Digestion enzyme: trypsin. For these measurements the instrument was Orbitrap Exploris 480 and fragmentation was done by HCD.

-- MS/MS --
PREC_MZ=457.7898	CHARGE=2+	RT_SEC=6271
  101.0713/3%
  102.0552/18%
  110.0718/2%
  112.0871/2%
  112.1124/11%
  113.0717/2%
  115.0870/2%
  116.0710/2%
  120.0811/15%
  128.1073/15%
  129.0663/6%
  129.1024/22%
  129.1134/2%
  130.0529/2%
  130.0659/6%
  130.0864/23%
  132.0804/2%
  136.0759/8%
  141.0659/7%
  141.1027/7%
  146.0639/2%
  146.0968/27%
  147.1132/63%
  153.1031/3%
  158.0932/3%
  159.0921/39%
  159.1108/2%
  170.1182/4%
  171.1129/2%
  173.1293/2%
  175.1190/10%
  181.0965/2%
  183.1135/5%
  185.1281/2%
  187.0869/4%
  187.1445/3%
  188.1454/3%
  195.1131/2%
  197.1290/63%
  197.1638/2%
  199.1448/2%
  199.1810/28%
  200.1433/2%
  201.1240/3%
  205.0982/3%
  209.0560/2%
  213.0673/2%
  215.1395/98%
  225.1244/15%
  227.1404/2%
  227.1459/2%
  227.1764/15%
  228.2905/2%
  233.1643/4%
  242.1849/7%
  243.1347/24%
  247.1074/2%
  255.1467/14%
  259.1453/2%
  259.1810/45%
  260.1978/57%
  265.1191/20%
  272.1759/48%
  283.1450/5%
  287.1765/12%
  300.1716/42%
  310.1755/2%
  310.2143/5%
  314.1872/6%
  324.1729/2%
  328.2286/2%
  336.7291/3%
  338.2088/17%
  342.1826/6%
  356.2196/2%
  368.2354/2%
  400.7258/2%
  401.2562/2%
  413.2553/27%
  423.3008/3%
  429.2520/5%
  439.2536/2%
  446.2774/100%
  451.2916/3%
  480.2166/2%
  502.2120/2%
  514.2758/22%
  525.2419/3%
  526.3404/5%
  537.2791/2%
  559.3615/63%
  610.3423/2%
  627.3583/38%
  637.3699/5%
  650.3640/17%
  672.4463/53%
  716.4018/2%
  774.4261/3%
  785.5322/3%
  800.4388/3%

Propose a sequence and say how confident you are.
  ELLIWLK | 99%

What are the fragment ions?
a1 at 102.0552, y1-H2O at 129.1024, y1-NH3 at 130.0864, y1 at 147.1132, Imm-W at 159.0921, int(LL-CO) at 199.1810, a2 at 215.1395, b2-H2O at 225.1244, int(LL) at 227.1764, y2-H2O at 242.1849, b2 at 243.1347, y2 at 260.1978, int(IW-CO) at 272.1759, int(IW) at 300.1716, y5^2 at 336.7291, b3-H2O at 338.2088, b3 at 356.2196, int(LIW) at 413.2553, y3-NH3 at 429.2520, y3 at 446.2774, b4-H2O at 451.2916, int(LLIW) at 526.3404, y4 at 559.3615, b5-H2O at 637.3699, y5 at 672.4463, y6 at 785.5322